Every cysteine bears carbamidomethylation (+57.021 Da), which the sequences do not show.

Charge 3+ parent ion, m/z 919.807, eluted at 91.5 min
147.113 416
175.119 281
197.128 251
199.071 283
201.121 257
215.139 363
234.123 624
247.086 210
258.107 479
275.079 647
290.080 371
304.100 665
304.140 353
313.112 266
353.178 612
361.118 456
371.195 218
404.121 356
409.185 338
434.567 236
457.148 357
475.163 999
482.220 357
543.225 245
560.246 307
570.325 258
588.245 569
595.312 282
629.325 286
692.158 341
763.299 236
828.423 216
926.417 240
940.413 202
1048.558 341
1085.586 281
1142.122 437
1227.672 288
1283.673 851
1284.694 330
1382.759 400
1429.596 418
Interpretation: GGCEAIVDTGTSLIVGPVEEVRELQ[+0.9840]K 80%
Peak annotations: 147.11 = y1, 247.09 = a3, 275.08 = b3, 361.12 = internal CEA, 404.12 = b4, 457.15 = b5-H2O, 475.16 = b5, 588.25 = b6, 1085.59 = y20(2+), 1142.12 = y21(2+), 1227.67 = y10, 1284.69 = y11

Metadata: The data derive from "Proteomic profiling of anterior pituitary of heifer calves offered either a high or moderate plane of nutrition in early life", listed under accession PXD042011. The analysed material came from Bos taurus. Experimental condition: material: anterior pituitary; time: 21 weeks of age. Digestion protease: trypsin. Precursors were fragmented using HCD; instrument: Q Exactive HF.